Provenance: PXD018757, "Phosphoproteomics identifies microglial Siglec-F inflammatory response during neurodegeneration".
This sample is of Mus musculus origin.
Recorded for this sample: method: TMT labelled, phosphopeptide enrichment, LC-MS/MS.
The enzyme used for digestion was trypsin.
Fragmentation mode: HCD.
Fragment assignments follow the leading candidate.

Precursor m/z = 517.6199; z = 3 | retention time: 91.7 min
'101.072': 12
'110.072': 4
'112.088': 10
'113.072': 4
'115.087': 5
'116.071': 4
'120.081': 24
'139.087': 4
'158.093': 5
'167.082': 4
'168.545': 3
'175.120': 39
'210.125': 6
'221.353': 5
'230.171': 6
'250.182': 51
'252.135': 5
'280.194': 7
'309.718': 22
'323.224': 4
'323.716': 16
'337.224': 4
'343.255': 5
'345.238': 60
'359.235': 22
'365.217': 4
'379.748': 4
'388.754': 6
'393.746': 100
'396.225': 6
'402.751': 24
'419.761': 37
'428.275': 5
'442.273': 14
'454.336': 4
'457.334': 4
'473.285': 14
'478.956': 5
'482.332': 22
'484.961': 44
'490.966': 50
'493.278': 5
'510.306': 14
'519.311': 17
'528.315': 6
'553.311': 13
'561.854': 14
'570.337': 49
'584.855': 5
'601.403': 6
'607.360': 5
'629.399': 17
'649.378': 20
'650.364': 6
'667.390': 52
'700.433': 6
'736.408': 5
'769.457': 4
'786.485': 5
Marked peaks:
m/z 393.746: b5-H3PO4++
m/z 667.390: y6
m/z 250.182: b2++
m/z 570.337: y5
m/z 484.961: precursor-H3PO4+++
m/z 175.120: y1
m/z 120.081: immonium F
m/z 359.235: b4++
m/z 482.332: b2-NH3
m/z 519.311: b8-H3PO4++
m/z 629.399: b3-NH3
m/z 323.716: b3++
m/z 442.273: b6-H3PO4++
m/z 473.285: y4
m/z 553.311: y5-NH3
m/z 101.072: immonium Q
m/z 112.088: immonium R-NH3
m/z 230.171: cleaved tag
m/z 700.433: b4-NH3
m/z 650.364: y6-NH3
m/z 396.225: int PGLQ
m/z 343.255: b1
m/z 736.408: y7-H3PO4
m/z 252.135: int PPG
m/z 786.485: b5-H3PO4
m/z 158.093: y1-NH3
m/z 493.278: int PPGLQ
m/z 365.217: int PPGL
Proposed sequence: (+229.16)-LRFAS(+79.97)PPGLQR
Confidence: confident, 99%
Chemical formula: C64[13C]4H113N19[15N]O19P | Calculated mass: 1549.8333 Da | Error: +2.9 ppm | Matched intensity: 62% | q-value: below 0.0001 | Protein: Erythrocyte membrane protein band 4.1 like 1 (Epb41l1, E9PV14) | Residues: 1224-1234 | Observed mass: 1549.838 Da | Residues whose order the peaks leave open: G8-Q10